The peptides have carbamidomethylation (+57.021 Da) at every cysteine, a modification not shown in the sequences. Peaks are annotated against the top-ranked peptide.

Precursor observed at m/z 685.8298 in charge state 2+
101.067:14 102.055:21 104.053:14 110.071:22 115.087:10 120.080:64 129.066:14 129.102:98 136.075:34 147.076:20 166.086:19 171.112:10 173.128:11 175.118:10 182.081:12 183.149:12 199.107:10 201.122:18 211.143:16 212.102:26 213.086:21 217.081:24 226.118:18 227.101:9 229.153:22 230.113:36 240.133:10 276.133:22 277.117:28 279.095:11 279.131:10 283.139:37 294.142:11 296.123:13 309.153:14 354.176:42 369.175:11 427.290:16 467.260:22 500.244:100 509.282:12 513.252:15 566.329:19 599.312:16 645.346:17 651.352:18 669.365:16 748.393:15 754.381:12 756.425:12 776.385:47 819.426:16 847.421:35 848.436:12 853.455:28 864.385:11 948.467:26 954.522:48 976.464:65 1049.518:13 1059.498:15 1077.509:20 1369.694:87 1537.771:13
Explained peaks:
y1 +F	166.086
y2 +Q	294.142
b5	645.346
b6 +M	776.385
b7 +A	847.421
b8 +E	976.464
b9 +T	1077.509
y2-H2O	276.133
y2-NH3	277.117
b9-H2O	1059.498
a6	748.393
a7	819.426
a8	948.467
a9	1049.518
imm E	102.055
imm M	104.053
imm F	120.080
Top candidate: VNRQFMAETQF - 99%
Matched intensity: 29%
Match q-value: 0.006
Source protein: Caprin-1 (Caprin1, Q60865)
Location: 293-303
Organism: Mus musculus
Stretches of unproven order: V1-F5

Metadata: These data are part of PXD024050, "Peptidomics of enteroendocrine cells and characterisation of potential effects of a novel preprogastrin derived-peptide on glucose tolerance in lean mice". Species sampled: Mus musculus. Peptidomics of mouse enteroendocrine cells (FACS-purified NeuroD1/YFP-positive cells), gastrointestinal tissue and primary intestinal culture supernatants to identify novel gut-derived peptides. Designs include regional comparison along the gut, basal versus forskolin/IBMX/glucose-stimulated secretion, and lean versus high fat diet-fed mice. Selected candidate peptides were then tested in vivo for effects on glucose tolerance. Protease: none. The measurements were made on Q Exactive.